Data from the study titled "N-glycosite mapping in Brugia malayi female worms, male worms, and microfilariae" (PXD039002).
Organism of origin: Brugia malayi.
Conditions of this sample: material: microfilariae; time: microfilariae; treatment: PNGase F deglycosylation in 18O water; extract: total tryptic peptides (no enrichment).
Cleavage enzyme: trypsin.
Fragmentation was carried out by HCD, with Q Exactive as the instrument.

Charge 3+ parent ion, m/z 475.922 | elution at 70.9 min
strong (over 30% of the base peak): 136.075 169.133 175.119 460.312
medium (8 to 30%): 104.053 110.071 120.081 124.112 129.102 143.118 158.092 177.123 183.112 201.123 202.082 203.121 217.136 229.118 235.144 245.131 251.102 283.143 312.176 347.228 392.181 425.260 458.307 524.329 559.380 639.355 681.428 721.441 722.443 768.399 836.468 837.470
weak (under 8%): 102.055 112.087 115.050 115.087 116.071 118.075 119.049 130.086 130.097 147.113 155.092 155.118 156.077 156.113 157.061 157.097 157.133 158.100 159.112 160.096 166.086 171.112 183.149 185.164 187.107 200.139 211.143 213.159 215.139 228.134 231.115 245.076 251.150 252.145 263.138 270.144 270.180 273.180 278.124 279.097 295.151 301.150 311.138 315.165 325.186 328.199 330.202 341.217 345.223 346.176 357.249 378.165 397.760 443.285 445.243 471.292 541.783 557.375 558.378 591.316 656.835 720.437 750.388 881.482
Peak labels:
y1: 175.119
a2: 217.136
immonium H: 110.071
y6: 768.399
y5: 639.355
y4: 524.329
y1-NH3: 158.092
b2: 245.131
y3: 425.260
immonium M: 104.053
y2: 312.176
y10++: 591.316
y9++: 541.783
y2-NH3: 295.151
y7: 881.482
immonium R-NH3: 112.087
immonium E: 102.055
int. VSN: 301.150
y11++: 656.835
int. SNI: 315.165
y6-H2O: 750.388
Candidate sequences:
1) IMVSNIEDVIHR [very strong]
Modifications: none; Chemical formula: C61H104N18O19S; Monoisotopic mass: 1424.7446 Da; Share of listed intensity explained: 23%; Order not fixed by the main ion series: S4-N5
Further peaks fit a co-eluting peptide: LDYVLGLR (2+, m/z 474.78): b2 229.118, y3 345.223, b3 392.181, y4 458.307, y5 557.375, y6 720.437